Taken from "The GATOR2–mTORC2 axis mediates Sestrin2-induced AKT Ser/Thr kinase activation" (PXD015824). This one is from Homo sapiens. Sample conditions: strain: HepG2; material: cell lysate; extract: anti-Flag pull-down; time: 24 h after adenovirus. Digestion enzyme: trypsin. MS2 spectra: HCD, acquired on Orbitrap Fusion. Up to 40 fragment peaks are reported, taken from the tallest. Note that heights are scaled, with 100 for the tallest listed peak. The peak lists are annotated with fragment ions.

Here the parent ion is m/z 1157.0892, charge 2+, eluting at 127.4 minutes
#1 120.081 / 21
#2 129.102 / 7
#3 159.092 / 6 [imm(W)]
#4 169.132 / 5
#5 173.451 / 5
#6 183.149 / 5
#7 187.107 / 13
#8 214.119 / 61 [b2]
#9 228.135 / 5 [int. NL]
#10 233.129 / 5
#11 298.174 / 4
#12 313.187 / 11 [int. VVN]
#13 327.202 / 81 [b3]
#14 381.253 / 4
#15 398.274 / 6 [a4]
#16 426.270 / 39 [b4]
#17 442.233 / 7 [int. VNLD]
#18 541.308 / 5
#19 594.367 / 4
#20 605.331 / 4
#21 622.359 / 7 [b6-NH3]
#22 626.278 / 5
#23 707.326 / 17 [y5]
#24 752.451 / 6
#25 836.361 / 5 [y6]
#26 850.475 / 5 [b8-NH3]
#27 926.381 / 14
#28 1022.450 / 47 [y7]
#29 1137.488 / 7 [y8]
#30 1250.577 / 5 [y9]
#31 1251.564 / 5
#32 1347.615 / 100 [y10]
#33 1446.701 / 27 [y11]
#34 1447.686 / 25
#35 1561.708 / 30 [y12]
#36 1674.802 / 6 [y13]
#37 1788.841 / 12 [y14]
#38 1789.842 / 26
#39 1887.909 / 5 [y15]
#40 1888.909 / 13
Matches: {"VNLVVNLDVPLDWETYMHR": "99%"}
Elemental formula: C105H161N27O30S
Precursor neutral mass: 2312.164 Da